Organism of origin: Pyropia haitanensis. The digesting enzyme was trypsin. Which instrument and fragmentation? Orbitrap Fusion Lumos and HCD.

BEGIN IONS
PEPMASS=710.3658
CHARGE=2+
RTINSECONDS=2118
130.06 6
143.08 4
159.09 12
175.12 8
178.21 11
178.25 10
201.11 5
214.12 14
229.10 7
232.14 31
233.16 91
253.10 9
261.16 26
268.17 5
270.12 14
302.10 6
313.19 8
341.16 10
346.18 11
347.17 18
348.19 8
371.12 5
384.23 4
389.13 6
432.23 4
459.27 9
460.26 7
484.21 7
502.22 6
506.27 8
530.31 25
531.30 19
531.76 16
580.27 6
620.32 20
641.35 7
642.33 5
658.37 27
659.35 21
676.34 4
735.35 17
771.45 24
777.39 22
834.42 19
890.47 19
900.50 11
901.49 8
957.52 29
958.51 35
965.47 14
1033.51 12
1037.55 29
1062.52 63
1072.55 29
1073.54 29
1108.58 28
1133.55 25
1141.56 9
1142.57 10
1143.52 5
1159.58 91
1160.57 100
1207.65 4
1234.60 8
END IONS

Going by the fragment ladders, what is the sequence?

The precursor has m/z 710.3658 and charge 2+, which gives a neutral mass of 1418.717 Da.

y ions read from the C-terminal end; the starting point is water plus a proton (19.018):
y1 175.12: +156.10 = R
y2 232.14: +57.02 = G
y3 346.18: +114.04 = N
y4 459.27: +113.09 = L/I
y5 530.31: +71.04 = A
y6 658.37: +128.06 = Q
y7 771.45: +113.08 = L/I
y8 900.50: +129.05 = E
y9 957.52: +57.02 = G
y10 1072.55: +115.03 = possibly D
y11 1159.58: +87.03 = S
From the end of the y ladder to the whole peptide (MH+): 260.14 = a gap that may be F + L/I (this step gives no order)

Series: b; read from: N-terminus; start: a proton (1.007):
b2 261.16: +260.15 = a gap that may be F + L/I (this step gives no order)
b3 348.19: +87.03 = S

Partial sequence: <260.15>S<115.03>GELQALNGR. L is written for L/I.

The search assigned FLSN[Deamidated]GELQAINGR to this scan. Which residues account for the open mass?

FL weighs 260.152, for the gap of 260.15.
N[Deamidated] weighs 115.027, for the gap of 115.03.
Total: 1418.715 Da calculated, 1418.717 Da from the precursor.

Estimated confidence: 98%
Assignments: y1 = 175.12, y2 = 232.14, y3 = 346.18, y4 = 459.27, y5 = 530.31, y6 = 658.37, y7 = 771.45, y8 = 900.50, y9 = 957.52, y10 = 1072.55, y11 = 1159.58, b2 = 261.16, b3 = 348.19, y6-17 = 641.35, y11-18 = 1141.56, y11-17 = 1142.57, b5-18 = 502.22, a2 = 233.16, int(N[Deamidated]GE) = 302.10, int(LQA) = 313.19, int(SN[Deamidated]GE) = 389.13